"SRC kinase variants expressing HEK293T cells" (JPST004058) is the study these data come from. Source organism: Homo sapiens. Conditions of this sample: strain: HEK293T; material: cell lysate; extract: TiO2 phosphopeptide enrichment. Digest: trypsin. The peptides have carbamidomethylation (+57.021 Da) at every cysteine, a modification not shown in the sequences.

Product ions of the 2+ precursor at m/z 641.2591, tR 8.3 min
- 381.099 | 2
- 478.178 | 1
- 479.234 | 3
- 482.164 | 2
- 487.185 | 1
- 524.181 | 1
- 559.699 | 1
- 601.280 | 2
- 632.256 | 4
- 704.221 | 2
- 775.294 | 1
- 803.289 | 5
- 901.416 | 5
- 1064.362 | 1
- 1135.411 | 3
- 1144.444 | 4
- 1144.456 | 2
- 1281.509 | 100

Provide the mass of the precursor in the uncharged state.
Multiplying (m/z − 1.00728) by 2 gives a neutral mass of 1280.504 Da.

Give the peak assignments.
381.099,b2+
479.234,y4+
482.164,b7++
632.256,precursor-H2O++
704.221,b5+
775.294,a6+
803.289,b6+
901.416,y8+
1064.362,b8+
1135.411,b9+
1144.444,y9+
1281.509,precursor+

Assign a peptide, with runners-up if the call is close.
HY[+79.9663]GEHVCTAK
ID confidence: 0.99

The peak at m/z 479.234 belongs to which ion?
The peak at m/z 479.234 comes from y4+, that is, the last 4 residues (CTAK), charge 1+.